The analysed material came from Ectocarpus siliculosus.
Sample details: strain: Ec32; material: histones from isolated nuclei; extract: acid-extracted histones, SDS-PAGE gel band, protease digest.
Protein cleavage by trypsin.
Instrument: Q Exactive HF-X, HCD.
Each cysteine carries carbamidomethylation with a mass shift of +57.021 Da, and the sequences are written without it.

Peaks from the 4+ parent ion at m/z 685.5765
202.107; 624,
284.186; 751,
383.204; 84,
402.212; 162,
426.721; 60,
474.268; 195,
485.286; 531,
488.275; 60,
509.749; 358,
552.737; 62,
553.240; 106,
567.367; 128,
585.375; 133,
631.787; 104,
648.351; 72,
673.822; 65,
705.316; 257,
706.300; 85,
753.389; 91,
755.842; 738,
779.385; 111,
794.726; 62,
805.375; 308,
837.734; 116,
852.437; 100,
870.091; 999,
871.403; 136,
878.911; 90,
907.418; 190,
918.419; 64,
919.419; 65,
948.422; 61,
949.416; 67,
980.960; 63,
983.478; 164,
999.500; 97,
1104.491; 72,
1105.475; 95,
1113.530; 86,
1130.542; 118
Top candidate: MPERPPAFGFVTFEDSRDADEAVR (confidence 99%)
PTMs: none
Theoretical neutral mass: 2738.2759 Da
Share of listed intensity explained: 53%
Backbone bonds with an ion: 13 of 23
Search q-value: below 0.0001
Protein match: RRM domain-containing protein (Esi_0053_0089, D8LPT5)
Organism: Ectocarpus siliculosus
Peak labels:
- internal-PER, 383.204
- y4, 474.268
- y9^2, 509.749
- y11^2, 631.787
- internal-PERPPA, 648.351
- y12^2, 705.316
- y13^2, 755.842
- b7, 779.385
- y21^3, 794.726
- y14^2, 805.375
- y22^3, 837.734
- y23^3, 870.091
- y15^2, 878.911
- y16^2, 907.418
- y17^2, 980.960
- b9, 983.478
- y20^2, 1113.530
- b10, 1130.542